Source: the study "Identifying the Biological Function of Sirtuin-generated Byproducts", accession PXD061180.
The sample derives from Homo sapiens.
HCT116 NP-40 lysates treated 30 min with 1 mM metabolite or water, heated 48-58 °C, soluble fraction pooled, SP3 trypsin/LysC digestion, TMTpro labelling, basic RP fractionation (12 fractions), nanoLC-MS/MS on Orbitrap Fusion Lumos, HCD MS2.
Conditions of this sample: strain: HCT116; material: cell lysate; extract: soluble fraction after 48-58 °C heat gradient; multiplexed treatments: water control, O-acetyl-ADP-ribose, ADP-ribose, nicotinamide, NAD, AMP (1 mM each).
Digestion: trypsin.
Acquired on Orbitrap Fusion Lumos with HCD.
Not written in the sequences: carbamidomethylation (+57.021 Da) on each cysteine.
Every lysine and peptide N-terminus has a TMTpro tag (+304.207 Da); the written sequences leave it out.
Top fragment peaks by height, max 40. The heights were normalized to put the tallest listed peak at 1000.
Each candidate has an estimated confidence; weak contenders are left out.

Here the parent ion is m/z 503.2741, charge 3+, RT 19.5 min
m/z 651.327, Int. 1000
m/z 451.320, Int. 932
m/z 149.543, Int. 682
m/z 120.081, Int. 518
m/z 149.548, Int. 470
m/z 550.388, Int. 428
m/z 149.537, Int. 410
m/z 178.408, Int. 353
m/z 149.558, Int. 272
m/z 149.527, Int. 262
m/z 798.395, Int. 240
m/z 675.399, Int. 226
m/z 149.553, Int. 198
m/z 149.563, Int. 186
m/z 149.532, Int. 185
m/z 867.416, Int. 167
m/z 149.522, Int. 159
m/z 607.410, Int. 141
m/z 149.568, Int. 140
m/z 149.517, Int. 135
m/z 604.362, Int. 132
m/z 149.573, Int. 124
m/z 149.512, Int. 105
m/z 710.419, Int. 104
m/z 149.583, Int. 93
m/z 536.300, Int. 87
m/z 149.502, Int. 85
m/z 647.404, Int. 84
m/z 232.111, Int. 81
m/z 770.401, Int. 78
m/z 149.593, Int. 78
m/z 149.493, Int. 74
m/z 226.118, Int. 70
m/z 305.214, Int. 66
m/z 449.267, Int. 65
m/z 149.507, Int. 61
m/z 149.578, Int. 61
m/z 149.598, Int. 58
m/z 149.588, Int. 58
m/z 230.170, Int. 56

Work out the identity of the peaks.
{"451.320": "y1", "550.388": "y2", "710.419": "y3", "449.267": "b2", "536.300": "b3", "651.327": "b4", "798.395": "b5", "770.401": "a5", "120.081": "imm. F", "305.214": "intact tag"}

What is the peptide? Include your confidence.
* GSSDFCVK (confident, 99%)

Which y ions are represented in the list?
y1, y2 and y3.